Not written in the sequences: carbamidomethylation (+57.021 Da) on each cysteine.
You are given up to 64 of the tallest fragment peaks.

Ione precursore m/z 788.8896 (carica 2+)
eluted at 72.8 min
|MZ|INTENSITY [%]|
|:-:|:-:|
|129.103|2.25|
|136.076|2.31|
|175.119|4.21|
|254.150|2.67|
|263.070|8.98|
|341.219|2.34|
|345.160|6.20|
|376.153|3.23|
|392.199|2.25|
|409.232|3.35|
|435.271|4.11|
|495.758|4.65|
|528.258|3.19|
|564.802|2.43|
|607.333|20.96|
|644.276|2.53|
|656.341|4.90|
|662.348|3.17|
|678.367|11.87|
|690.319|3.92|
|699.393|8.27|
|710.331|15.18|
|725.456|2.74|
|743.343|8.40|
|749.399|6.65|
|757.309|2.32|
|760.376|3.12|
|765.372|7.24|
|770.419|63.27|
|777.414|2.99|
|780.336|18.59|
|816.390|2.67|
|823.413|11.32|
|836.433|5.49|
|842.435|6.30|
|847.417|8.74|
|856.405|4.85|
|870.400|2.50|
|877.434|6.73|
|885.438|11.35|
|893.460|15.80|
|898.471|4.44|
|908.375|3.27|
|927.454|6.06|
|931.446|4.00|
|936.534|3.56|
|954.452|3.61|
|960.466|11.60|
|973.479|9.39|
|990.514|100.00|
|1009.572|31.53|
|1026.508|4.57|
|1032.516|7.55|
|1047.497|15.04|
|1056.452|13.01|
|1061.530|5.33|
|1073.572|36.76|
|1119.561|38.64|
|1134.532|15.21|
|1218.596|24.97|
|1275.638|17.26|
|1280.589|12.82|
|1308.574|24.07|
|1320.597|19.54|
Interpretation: TAEGVEPGSAAPTPHR 99%
Monoisotopic mass: 1575.7641 Da
Share of listed intensity explained: 33%
From protein: UDP-N-acetylglucosamine diphosphorylase (BN1205_081490, B9QEV9)
Precursor neutral mass: 1575.765 Da
Peptide ends: one end was not made by the enzyme
Residues whose order the peaks leave open: T1-E3, G4-V5, P12-T13, P14-H15
Ions assigned:
175.119	y1
392.199	y3-17
409.232	y3
495.758	y10^2+
607.333	y5
678.367	y6
749.399	y7
836.433	y8
893.460	y9
973.479	y10-17
990.514	y10
1119.561	y11
1275.638	y13

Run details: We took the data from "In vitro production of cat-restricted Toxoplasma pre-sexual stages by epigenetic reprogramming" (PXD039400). Species listed for the study: Homo sapiens and Toxoplasma gondii RH. Conditions of this sample: strain: RH AP2XII-1 mAID / AP2XI-2 mAID; material: infected human foreskin fibroblast cells; genotype: AP2XII-1 and AP2XI-2 conditional double knockdown (auxin-inducible degron); treatment: indole-3-acetic acid (AP2 depletion); time: 48 h; medium: DMEM with 10% fetal bovine serum. The proteins were cleaved with trypsin. Instrument: Q Exactive HF.